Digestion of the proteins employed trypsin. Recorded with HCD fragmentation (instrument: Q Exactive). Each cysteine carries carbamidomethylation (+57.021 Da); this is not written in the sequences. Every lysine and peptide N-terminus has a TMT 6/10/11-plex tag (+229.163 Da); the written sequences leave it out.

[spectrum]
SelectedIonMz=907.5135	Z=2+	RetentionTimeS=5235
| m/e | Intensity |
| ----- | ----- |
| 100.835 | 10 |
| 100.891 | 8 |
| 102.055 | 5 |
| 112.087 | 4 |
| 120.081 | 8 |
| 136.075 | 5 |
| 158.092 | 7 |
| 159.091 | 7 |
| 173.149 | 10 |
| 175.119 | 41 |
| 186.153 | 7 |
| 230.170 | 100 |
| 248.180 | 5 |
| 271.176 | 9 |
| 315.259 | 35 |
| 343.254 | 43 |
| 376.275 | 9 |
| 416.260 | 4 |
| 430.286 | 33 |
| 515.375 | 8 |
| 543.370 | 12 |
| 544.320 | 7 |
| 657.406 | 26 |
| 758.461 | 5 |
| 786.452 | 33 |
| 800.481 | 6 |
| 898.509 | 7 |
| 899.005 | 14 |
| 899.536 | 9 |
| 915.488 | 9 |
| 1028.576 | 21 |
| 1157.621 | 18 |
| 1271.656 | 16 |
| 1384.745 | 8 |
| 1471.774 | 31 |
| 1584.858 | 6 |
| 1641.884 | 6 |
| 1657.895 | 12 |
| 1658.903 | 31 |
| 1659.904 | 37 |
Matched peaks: {"y1": 175.119, "y4": 416.260, "y6": 544.320, "y9": 915.488, "y12": 1271.656, "y13": 1384.745, "y14": 1471.774, "b1": 343.254, "b2": 430.286, "b3": 543.370, "b4": 657.406, "b5": 786.452, "b6": 899.536, "b7": 1028.576, "b8": 1157.621, "y1-NH3": 158.092, "y2-NH3": 271.176, "a1": 315.259, "a3": 515.375, "a5": 758.461, "parent-H2O(2+)": 898.509, "parent-NH3(2+)": 899.005, "immonium E": 102.055, "immonium R-NH3": 112.087, "intact tag": 230.170}
Putative peptide: ISINEIEELGAGALR
Assignment confidence: almost certain
Not ruled out: none
Modifications: only the fixed ones; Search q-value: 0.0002; Precursor neutral mass: 1813.012 Da